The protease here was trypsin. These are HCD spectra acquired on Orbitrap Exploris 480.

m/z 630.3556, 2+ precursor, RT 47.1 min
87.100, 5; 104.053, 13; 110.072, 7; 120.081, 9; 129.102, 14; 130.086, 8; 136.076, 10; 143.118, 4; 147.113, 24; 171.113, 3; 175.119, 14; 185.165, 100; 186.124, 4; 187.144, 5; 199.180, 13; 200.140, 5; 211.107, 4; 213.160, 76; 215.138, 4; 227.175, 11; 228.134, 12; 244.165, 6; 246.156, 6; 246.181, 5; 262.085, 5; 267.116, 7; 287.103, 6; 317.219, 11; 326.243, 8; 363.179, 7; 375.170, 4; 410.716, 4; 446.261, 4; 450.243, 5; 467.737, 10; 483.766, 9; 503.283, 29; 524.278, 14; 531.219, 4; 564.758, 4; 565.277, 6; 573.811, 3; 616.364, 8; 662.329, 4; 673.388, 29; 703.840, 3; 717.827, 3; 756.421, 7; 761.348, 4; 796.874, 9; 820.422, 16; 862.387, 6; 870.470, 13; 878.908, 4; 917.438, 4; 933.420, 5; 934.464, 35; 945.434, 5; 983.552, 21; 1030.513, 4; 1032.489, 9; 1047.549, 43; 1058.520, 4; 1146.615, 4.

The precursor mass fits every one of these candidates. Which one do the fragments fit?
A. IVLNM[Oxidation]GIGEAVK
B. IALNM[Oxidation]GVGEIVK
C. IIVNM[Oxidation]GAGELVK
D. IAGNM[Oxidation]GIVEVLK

Candidate A.

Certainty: 99%
Peak identities:
y1	147.113
y2	246.181
y3	317.219
y4	446.261
y5	503.283
y6	616.364
y7	673.388
y8	820.422
y8 2+	410.716
y9	934.464
y9 2+	467.737
y10	1047.549
y10 2+	524.278
y11	1146.615
y11 2+	573.811
b2	213.160
b3	326.243
y1-H2O	129.102
y1-NH3	130.086
y8-CH4SO	756.421
y9-CH4SO	870.470
y9-NH3	917.438
y10-CH4SO	983.552
y10-NH3	1030.513
a2	185.165
int. GI-CO	143.118
int. GI	171.113
int. LN-CO	200.140
int. LN	228.134
int. NM[Oxidation]	262.085
int. LNM[Oxidation]	375.170
imm. M	104.053